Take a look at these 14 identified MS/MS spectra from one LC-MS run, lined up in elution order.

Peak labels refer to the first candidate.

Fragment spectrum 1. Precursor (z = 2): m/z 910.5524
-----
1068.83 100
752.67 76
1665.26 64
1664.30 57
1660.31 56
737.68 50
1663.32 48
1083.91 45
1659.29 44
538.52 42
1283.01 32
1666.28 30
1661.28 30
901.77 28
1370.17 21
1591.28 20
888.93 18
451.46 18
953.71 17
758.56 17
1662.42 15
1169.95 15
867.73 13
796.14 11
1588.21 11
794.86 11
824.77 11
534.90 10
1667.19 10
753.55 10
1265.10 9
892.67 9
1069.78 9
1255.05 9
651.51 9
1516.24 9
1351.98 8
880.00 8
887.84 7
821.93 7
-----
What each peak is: 451.46 [y_1]; 538.52 [y_2]; 651.51 [y_3]; 752.67 [y_4]; 867.73 [y_5]; 1083.91 [y_7]; 737.68 [b_1]; 824.77 [b_2]; 953.71 [b_3]; 1068.83 [b_4]; 1169.95 [b_5]; 1283.01 [b_6]; 1370.17 [b_7]; 1265.10 [b_6-H2O]; 1351.98 [b_7-H2O]; 1255.05 [a_6]; 901.77 [prec-H2O++]; 753.55 [y_4 M+1]; 1069.78 [b_4 M+1]
Suggested sequence: [+304.2071]-K[+304.2071]SEDTISK[+304.2071] [0.99]

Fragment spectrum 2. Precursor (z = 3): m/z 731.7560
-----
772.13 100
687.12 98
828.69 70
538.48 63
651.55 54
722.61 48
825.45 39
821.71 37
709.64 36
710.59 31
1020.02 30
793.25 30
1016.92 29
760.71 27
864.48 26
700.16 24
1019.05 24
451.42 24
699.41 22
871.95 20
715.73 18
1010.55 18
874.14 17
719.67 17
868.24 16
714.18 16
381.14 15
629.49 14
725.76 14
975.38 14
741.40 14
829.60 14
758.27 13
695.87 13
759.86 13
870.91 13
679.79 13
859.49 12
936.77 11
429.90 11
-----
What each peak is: 451.42 [y_1]; 538.48 [y_2]; 651.55 [y_3]; 821.71 [y_5]; 936.77 [y_6]; 429.90 [b_5++]; 629.49 [b_9++]; 687.12 [b_10++]; 722.61 [b_11++]; 772.13 [b_12++]; 828.69 [b_13++]; 871.95 [b_14++]
Suggested sequence: [+304.2071]-GRPQDSVNVDAVISK[+304.2071] [0.99]

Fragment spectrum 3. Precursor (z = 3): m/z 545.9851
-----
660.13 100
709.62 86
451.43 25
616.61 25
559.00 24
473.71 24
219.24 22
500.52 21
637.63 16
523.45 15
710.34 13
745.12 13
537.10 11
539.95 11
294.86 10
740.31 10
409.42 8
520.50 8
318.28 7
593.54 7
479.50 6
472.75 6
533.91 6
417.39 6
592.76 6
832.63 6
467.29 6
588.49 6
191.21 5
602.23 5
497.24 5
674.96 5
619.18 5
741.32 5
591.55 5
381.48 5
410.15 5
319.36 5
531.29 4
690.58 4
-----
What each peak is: 451.43 [y_1]; 637.63 [y_2]; 523.45 [y_6++]; 559.00 [y_7++]; 520.50 [b_2]; 591.55 [b_3]; 500.52 [b_7++]; 593.54 [b_8++]
Suggested sequence: [+304.2071]-SQAPPDVWK[+304.2071] [0.90]

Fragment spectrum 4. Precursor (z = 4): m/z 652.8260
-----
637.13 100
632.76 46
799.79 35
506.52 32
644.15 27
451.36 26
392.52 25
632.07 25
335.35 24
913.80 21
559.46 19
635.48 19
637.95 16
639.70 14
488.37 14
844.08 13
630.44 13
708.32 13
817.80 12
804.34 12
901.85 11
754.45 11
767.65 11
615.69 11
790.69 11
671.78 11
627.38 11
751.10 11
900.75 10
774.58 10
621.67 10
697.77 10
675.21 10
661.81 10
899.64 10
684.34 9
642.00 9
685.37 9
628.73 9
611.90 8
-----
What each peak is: 488.37 [y_4]; 559.46 [y_5]; 392.52 [y_7++]; 506.52 [y_9++]; 804.34 [y_14++]; 451.36 [b_6++]; 799.79 [b_12++]; 913.80 [b_14++]; 790.69 [b_12-H2O++]
Suggested sequence: [+304.2071]-TGPM[+15.9949]GHTYGFIDLDSHAEALR [0.99]

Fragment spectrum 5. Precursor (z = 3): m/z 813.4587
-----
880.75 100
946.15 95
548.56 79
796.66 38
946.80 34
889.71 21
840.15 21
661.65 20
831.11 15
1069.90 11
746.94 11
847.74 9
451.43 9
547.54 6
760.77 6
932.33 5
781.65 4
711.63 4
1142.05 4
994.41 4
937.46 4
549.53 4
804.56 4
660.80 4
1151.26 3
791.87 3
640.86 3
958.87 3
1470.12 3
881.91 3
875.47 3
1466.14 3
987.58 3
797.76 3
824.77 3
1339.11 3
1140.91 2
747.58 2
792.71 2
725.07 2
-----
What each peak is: 451.43 [y_1]; 548.56 [y_2]; 661.65 [y_3]; 760.77 [y_4]; 847.74 [y_5]; 946.80 [y_6]; 804.56 [y_12++]; 711.63 [b_9++]; 746.94 [b_10++]; 796.66 [b_11++]; 840.15 [b_12++]; 889.71 [b_13++]; 946.15 [b_14++]; 831.11 [b_12-H2O++]; 880.75 [b_13-H2O++]; 549.53 [y_2 M+1]
Suggested sequence: [+304.2071]-IRQEEC[+57.0215]AETAVSVIPK[+304.2071] [0.99]

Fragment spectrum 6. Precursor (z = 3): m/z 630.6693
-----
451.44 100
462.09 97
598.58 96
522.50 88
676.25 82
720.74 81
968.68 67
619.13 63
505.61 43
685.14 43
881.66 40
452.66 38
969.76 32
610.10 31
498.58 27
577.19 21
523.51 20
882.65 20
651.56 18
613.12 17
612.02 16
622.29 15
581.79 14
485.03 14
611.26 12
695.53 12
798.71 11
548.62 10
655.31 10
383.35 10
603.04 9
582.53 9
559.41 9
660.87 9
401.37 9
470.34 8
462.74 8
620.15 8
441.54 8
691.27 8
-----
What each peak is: 451.44 [y_1]; 522.50 [y_2]; 651.56 [y_3]; 462.09 [y_6++]; 505.61 [y_7++]; 598.58 [y_8++]; 695.53 [b_3]; 881.66 [b_4]; 441.54 [b_4++]; 968.68 [b_5]; 485.03 [b_5++]; 577.19 [b_7++]; 685.14 [b_9++]; 720.74 [b_10++]; 523.51 [y_2 M+1]; 882.65 [b_4 M+1]; 969.76 [b_5 M+1]
Suggested sequence: [+304.2071]-NEFWSPSSEAK[+304.2071] [0.99]

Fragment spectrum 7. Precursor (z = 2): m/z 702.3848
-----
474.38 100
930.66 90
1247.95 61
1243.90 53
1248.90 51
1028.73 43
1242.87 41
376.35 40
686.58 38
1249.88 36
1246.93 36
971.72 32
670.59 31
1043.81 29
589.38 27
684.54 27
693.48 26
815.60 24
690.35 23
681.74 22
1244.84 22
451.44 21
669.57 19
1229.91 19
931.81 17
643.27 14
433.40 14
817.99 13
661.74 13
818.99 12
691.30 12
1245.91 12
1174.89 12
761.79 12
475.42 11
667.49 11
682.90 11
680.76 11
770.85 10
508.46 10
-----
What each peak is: 474.38 [y_3]; 589.38 [y_4]; 971.72 [y_8]; 1028.73 [y_9]; 376.35 [b_1]; 433.40 [b_2]; 686.58 [b_5]; 815.60 [b_6]; 930.66 [b_7]; 1043.81 [b_8]; 1229.91 [b_9]; 693.48 [prec-H2O++]; 475.42 [y_3 M+1]; 931.81 [b_7 M+1]
Suggested sequence: [+304.2071]-AGPGVEDLWR [0.99]

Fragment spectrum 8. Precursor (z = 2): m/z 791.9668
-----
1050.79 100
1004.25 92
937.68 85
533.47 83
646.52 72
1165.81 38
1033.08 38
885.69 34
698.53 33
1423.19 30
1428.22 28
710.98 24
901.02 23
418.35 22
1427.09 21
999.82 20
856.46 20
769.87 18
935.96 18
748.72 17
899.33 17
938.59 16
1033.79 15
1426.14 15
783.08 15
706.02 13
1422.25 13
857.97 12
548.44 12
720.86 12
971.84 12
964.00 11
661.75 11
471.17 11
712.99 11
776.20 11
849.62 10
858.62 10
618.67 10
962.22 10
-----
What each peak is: 698.53 [y_7]; 937.68 [y_10]; 1050.79 [y_11]; 1165.81 [y_12]; 418.35 [b_1]; 533.47 [b_2]; 646.52 [b_3]; 885.69 [b_6]; 1033.79 [y_11-NH3]; 618.67 [a_3]; 783.08 [prec-H2O++]; 938.59 [y_10 M+1]
Suggested sequence: [+304.2071]-LDLPAAPGAVQAR [0.90]

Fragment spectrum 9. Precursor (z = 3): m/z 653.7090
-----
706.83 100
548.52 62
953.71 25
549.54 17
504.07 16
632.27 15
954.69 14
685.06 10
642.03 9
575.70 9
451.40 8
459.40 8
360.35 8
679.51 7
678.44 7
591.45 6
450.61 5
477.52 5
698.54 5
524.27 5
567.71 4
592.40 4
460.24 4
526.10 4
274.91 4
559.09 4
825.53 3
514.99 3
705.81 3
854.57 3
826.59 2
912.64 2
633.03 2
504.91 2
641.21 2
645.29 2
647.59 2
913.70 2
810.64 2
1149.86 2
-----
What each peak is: 451.40 [y_1]; 548.52 [y_2]; 274.91 [y_2++]; 647.59 [y_3]; 810.64 [y_4]; 504.07 [y_6++]; 854.57 [b_4]; 953.71 [b_5]; 477.52 [b_5++]; 526.10 [b_6++]; 1149.86 [b_7]; 575.70 [b_7++]; 706.83 [b_9++]; 549.54 [y_2 M+1]; 954.69 [b_5 M+1]
Suggested sequence: [+304.2071]-YQEEVPVYVPK[+304.2071] [0.99]

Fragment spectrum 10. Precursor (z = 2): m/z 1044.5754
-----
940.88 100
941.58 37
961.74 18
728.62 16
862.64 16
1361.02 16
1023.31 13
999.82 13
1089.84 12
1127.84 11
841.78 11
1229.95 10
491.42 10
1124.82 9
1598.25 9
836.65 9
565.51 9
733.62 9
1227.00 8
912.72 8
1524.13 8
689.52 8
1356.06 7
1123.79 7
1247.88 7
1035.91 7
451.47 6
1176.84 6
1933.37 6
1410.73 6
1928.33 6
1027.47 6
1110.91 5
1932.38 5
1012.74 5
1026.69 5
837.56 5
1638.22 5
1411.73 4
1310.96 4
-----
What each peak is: 451.47 [y_1]; 565.51 [y_2]; 728.62 [y_3]; 841.78 [y_4]; 912.72 [y_5]; 999.82 [y_6]; 1127.84 [y_7]; 1227.00 [y_8]; 1356.06 [y_9]; 1598.25 [y_11]; 491.42 [b_2]; 733.62 [b_4]; 862.64 [b_5]; 961.74 [b_6]; 1089.84 [b_7]; 1176.84 [b_8]; 1247.88 [b_9]; 1361.02 [b_10]; 1524.13 [b_11]; 1638.22 [b_12]; 1110.91 [y_7-NH3]; 1229.95 [b_9-H2O]; 1035.91 [prec-H2O++]
Suggested sequence: [+304.2071]-ADLEEVQSALYNK[+304.2071] [0.99]

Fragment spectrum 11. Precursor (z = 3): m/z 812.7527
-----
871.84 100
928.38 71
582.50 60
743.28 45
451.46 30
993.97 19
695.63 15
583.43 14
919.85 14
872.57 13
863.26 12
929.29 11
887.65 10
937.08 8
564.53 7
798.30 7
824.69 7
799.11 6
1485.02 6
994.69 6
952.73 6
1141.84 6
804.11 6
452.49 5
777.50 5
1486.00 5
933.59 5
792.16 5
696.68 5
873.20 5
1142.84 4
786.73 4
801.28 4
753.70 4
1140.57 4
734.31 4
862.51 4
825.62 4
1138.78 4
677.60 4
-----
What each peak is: 451.46 [y_1]; 582.50 [y_2]; 695.63 [y_3]; 824.69 [y_4]; 952.73 [y_5]; 777.50 [b_4]; 743.28 [b_10++]; 871.84 [b_12++]; 928.38 [b_13++]; 564.53 [y_2-H2O]; 862.51 [b_12-H2O++]; 452.49 [y_1 M+1]; 583.43 [y_2 M+1]; 696.68 [y_3 M+1]; 825.62 [y_4 M+1]
Suggested sequence: [+304.2071]-AC[+57.0215]LQDSYDNLQEIMK[+304.2071] [0.99]

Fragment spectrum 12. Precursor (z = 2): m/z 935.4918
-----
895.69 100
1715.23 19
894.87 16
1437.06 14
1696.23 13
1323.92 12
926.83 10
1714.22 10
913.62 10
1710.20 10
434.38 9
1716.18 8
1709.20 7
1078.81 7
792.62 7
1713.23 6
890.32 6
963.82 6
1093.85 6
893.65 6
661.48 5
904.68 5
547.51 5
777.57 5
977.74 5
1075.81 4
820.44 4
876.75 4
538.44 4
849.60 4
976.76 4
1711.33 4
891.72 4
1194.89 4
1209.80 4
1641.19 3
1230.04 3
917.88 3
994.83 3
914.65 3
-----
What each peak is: 777.57 [y_6]; 1078.81 [y_9]; 1209.80 [y_10]; 1323.92 [y_11]; 1437.06 [y_12]; 434.38 [b_1]; 547.51 [b_2]; 661.48 [b_3]; 792.62 [b_4]; 893.65 [b_5]; 994.83 [b_6]; 1093.85 [b_7]; 1194.89 [b_8]; 1696.23 [b_12]; 976.76 [b_6-H2O]; 1075.81 [b_7-H2O]; 926.83 [prec-H2O++]
Suggested sequence: [+304.2071]-EINMTTVTC[+57.0215]LLDR [0.99]

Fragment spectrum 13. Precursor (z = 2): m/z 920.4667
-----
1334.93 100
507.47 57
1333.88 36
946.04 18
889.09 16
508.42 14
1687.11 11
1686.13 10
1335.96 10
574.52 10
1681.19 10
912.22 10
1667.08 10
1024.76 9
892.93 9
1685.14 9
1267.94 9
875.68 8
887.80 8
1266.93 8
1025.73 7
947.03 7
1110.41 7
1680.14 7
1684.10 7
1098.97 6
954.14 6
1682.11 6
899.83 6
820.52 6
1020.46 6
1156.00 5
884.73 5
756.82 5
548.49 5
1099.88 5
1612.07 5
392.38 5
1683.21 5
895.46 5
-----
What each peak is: 574.52 [y_5]; 1333.88 [y_11]; 392.38 [b_1]; 507.47 [b_2]; 1024.76 [b_6]; 1266.93 [b_8]; 508.42 [b_2 M+1]; 1025.73 [b_6 M+1]
Suggested sequence: [+304.2071]-SDPFC[+57.0215]LLELGNDR [0.90]

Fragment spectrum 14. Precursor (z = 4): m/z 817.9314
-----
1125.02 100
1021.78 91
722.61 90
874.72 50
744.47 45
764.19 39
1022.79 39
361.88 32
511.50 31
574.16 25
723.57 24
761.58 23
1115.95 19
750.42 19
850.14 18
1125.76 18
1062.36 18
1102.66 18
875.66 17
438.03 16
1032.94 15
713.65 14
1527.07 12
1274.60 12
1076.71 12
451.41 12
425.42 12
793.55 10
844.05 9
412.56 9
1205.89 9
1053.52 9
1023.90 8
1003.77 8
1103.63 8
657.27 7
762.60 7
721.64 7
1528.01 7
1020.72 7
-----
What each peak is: 451.41 [y_1]; 722.61 [y_4]; 361.88 [y_4++]; 412.56 [y_5++]; 574.16 [y_8++]; 1032.94 [y_16++]; 1125.02 [y_18++]; 761.58 [b_4]; 874.72 [b_5]; 438.03 [b_5++]; 1021.78 [b_6]; 511.50 [b_6++]; 1205.89 [b_8]; 1062.36 [b_16++]; 1274.60 [b_20++]; 1115.95 [y_18-H2O++]; 1003.77 [b_6-H2O or b_15-H2O++]; 723.57 [y_4 M+1]; 762.60 [b_4 M+1]; 875.66 [b_5 M+1]; 1022.79 [b_6 M+1]
Suggested sequence: [+304.2071]-VDLELFPSPDMEC[+57.0215]ADVPLLTPSSK[+304.2071] [0.90]

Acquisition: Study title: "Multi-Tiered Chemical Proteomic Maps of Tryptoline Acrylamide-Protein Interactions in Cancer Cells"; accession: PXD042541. The sample derives from Homo sapiens. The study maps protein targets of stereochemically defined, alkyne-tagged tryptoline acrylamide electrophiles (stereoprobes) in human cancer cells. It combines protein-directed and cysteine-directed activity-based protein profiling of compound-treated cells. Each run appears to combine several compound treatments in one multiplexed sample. Conditions of this sample: strain: Ramos; material: cells. The proteins underwent trypsin digestion. MS/MS fragmentation: CID. Fragment m/z values are accurate only to about 0.5.